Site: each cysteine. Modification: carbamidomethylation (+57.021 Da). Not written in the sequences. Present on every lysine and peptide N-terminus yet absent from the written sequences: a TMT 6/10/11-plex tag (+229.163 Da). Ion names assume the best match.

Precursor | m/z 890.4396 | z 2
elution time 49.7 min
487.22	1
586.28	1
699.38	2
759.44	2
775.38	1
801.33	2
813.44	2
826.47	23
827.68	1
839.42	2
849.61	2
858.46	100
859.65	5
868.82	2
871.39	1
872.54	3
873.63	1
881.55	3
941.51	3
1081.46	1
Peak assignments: b3 +AGE 487.22, b4 +V 586.28, b5 +I 699.38, b6 +N 813.44, b7 +Q 941.51, parent-H2O++ 881.55
Candidates, best first:
- AGEVINQPM(+15.99)M(+15.99)MAAR | 0.30
- AGEVINQPM(+15.99)MM(+15.99)AAR | 0.30
- AGEVINQPMM(+15.99)M(+15.99)AAR | 0.30
Precursor neutral mass: 1778.865 Da

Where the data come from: Material from Homo sapiens was analysed. Experimental condition: fraction: 17. Proteolytic enzyme: trypsin. Acquisition details: instrument Orbitrap Fusion Lumos, fragmentation CID. Fragment m/z values are accurate only to about 0.5.